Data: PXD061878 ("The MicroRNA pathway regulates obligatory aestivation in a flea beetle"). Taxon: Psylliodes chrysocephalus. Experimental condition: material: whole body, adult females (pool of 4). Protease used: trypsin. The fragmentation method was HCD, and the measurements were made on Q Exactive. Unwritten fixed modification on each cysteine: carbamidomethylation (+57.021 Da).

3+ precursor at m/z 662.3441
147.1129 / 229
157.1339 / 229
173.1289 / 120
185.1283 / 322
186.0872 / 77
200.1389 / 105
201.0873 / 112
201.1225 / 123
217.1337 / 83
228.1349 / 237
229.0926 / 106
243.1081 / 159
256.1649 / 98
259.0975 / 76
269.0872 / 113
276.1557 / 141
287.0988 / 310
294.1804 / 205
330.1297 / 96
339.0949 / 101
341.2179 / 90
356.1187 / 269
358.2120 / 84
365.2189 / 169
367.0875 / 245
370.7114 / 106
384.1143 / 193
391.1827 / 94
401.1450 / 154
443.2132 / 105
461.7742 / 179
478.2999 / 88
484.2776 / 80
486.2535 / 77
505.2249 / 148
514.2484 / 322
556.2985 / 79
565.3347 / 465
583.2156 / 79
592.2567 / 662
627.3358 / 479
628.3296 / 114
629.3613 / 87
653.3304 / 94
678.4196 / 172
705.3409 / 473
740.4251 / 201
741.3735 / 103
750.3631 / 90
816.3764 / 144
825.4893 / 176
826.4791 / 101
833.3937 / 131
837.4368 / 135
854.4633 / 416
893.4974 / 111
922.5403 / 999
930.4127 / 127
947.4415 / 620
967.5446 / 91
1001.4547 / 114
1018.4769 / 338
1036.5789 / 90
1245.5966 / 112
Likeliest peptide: IAAEELINLANQLSNDEK, 99%
Modifications: none | Molecular formula: C84H141N23O32 | Intensity explained: 57% | Bonds covered: 15 of 17 | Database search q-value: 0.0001 | Protein match: Methylthioribose-1-phosphate isomerase (PSYICH_LOCUS11207, A0A9P0D2R9) | Position in protein: 97-114 | Species: Psylliodes chrysocephalus | Precursor neutral mass: 1984.010 Da | Order taken from the database: I1-A2
Labelled peaks: y1 (147.1129), a2 (157.1339), internal LS-CO (173.1289), b2 (185.1283), internal AN (186.0872), internal IN-CO (200.1389), internal AE (201.0873), internal LS (201.1225), internal IN (228.1349), internal NQ (243.1081), b3 (256.1649), y2 (276.1557), internal AEE (330.1297), internal LIN (341.2179), y3 (391.1827), internal AEEL (443.2132), a5 (486.2535), y4 (505.2249), b5 (514.2484), y5 (592.2567), b6 (627.3358), y6 (705.3409), b7 (740.4251), y7-NH3 (816.3764), y7 (833.3937), b8-NH3 (837.4368), b8 (854.4633), y8-NH3 (930.4127), y8 (947.4415), b9 (967.5446), y9-NH3 (1001.4547), y9 (1018.4769), y11 (1245.5966)